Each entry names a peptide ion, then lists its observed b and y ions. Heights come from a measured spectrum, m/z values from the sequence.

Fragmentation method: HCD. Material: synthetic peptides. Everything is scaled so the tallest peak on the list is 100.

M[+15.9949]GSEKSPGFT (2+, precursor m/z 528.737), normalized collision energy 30
120.0655/100 <y1>;205.0641/56 <b2>;
267.1339/33 <y2>;292.0962/12 <b3>;
367.1629/3 <b7^2+>;395.6736/11 <b8^2+>;
421.1388/10 <b4>;421.2082/53 <y4>;
426.7085/2 <y8^2+>;469.2078/30 <b9^2+>;
508.2402/12 <y5>;549.2337/9 <b5>;
765.3777/15 <y7>;790.3400/67 <b8>;
852.4098/14 <y8>;909.4312/16 <y9>;
937.4084/36 <b9>

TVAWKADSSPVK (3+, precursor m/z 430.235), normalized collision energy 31
147.1128/61 <y1>;201.1234/51 <b2>;
246.1812/8 <y2>;272.1605/3 <b3>;
329.1896/1 <b6^2+>;343.2340/31 <y3>;
416.2322/68 <y8^2+>;430.2191/9 <b8^2+>;
509.2718/38 <y9^2+>;517.2980/30 <y5>;
544.7904/83 <y10^2+>;594.3246/11 <y11^2+>;
632.3250/28 <y6>;657.3719/2 <b6>;
703.3621/100 <y7>;831.4570/68 <y8>;
1017.5364/3 <y9>

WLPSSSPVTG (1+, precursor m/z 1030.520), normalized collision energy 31
177.0870/4 <y2>;300.1707/17 <b2>;
373.2082/71 <y4>;397.2234/3 <b3>;
460.2402/14 <y5>;484.2554/3 <b4>;
547.2722/2 <y6>;571.2875/2 <b5>;
634.3043/2 <y7>;658.3195/5 <b6>;
731.3570/100 <y8>;844.4411/4 <y9>;
854.4407/3 <b8>

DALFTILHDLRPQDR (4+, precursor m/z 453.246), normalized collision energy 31
175.1190/29 <y1>;187.0713/27 <b2>;
300.1554/5 <b3>;346.1809/10 <y8^3+>;
383.8756/15 <y9^3+>;392.7249/97 <y6^2+>;
421.5703/9 <y10^3+>;450.2383/16 <y7^2+>;
455.2529/23 <y11^3+>;504.2757/11 <y12^3+>;
515.2573/13 <y4>;518.7678/53 <y8^2+>;
575.3098/100 <y9^2+>;631.8518/64 <y10^2+>;
682.3757/97 <y11^2+>;755.9099/25 <y12^2+>;
784.4424/4 <y6>

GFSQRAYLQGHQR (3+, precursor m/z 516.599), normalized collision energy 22
175.1190/2 <y1>;205.0972/10 <b2>;
220.6219/2 <y3^2+>;249.1326/8 <y4^2+>;
292.1292/2 <b3>;303.1775/6 <y2>;
313.1619/11 <y5^2+>;369.7039/8 <y6^2+>;
405.6983/8 <b7^2+>;440.2365/8 <y3>;
462.2403/13 <b8^2+>;497.2579/38 <y4>;
526.2696/11 <b9^2+>;554.7803/2 <b10^2+>;
564.8047/6 <y9^2+>;623.3098/7 <b11^2+>;
625.3165/27 <y5>;628.8340/11 <y10^2+>;
647.3260/2 <b6>;672.3500/100 <y11^2+>;
687.3391/2 <b12^2+>;738.4006/9 <y6>;
810.3893/18 <b7>;923.4734/12 <b8>;
1051.5320/2 <b9>;1108.5535/1 <b10>

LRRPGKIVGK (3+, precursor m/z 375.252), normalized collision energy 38
147.1128/24 <y1>;204.1343/27 <y2>;
213.6504/4 <b3^2+>;270.1924/9 <b2>;
290.6875/6 <b5^2+>;303.2027/10 <y3>;
354.7350/100 <b6^2+>;411.2770/14 <b7^2+>;
426.2935/8 <b3>;489.3220/6 <b9^2+>;
580.3678/23 <b5>;708.4628/15 <b6>;
821.5468/5 <b7>

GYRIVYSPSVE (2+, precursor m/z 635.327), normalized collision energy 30
148.0604/52 <y1>;247.1288/54 <y2>;
377.1932/8 <b3>;420.2242/10 <b7^2+>;
431.2137/61 <y4>;468.7505/15 <b8^2+>;
490.2773/8 <b4>;512.2665/10 <b9^2+>;
518.2457/14 <y5>;589.3456/29 <b5>;
606.8166/4 <y10^2+>;752.4090/48 <b6>;
839.4410/100 <b7>;936.4938/3 <b8>;
1023.5258/86 <b9>;1122.5942/25 <b10>

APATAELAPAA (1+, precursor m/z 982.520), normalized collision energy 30
169.0972/22 <b2>;240.1343/14 <b3>;
258.1448/36 <y3>;329.1819/10 <y4>;
341.1819/36 <b4>;412.2191/18 <b5>;
541.2617/59 <b6>;654.3457/100 <b7>;
725.3828/62 <b8>;822.4356/3 <b9>

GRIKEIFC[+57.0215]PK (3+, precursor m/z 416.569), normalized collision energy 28
147.1128/13 <y1>;214.1299/26 <b2>;
228.1581/5 <b4^2+>;244.1656/71 <y2>;
276.1360/7 <y4^2+>;292.6794/41 <b5^2+>;
327.2139/22 <b3>;332.6780/7 <y5^2+>;
349.2214/24 <b6^2+>;404.1962/38 <y3>;
422.7556/5 <b7^2+>;455.3089/51 <b4>;
461.2468/3 <y7^2+>;502.7709/6 <b8^2+>;
551.2646/100 <y4>;584.3515/46 <b5>;
664.3487/41 <y5>;697.4355/6 <b6>;
793.3913/17 <y6>;844.5040/3 <b7>

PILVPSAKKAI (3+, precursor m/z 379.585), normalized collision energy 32
132.1019/19 <y1>;203.1390/5 <y2>;
211.1441/76 <b2>;265.6867/2 <y5^2+>;
309.2027/2 <y6^2+>;324.2282/80 <b3>;
331.2340/32 <y3>;357.7291/100 <y7^2+>;
407.2633/6 <y8^2+>;423.2966/31 <b4>;
459.3289/18 <y4>;463.8053/2 <y9^2+>;
520.3494/2 <b5>;530.3661/17 <y5>;
617.3981/28 <y6>;678.4185/2 <b7>;
714.4509/62 <y7>;813.5193/12 <y8>;
926.6033/3 <y9>

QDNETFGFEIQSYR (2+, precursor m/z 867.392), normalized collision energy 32
175.1190/9 <y1>;244.0928/19 <b2>;
338.1823/5 <y2>;358.1357/8 <b3>;
425.2143/20 <y3>;487.1783/8 <b4>;
553.2729/21 <y4>;588.2260/3 <b5>;
666.3569/27 <y5>;795.3995/33 <y6>;
942.4680/21 <y7>;999.4894/100 <y8>;
1146.5579/63 <y9>;1247.6055/43 <y10>;
1376.6481/9 <y11>;1490.6910/8 <y12>;
1605.7180/2 <y13>

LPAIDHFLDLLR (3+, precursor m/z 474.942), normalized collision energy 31
175.1190/19 <y1>;211.1441/9 <b2>;
282.1812/6 <b3>;288.2030/10 <y2>;
388.7369/6 <y6^2+>;397.7134/6 <b7^2+>;
401.2871/25 <y3>;457.2664/16 <y7^2+>;
514.7798/22 <y8^2+>;516.3140/42 <y4>;
571.3218/40 <y9^2+>;606.8404/100 <y10^2+>;
629.3981/51 <y5>;647.3511/4 <b6>;
655.3668/99 <y11^2+>;776.4665/37 <y6>;
913.5254/15 <y7>;1028.5524/15 <y8>;
1141.6365/4 <y9>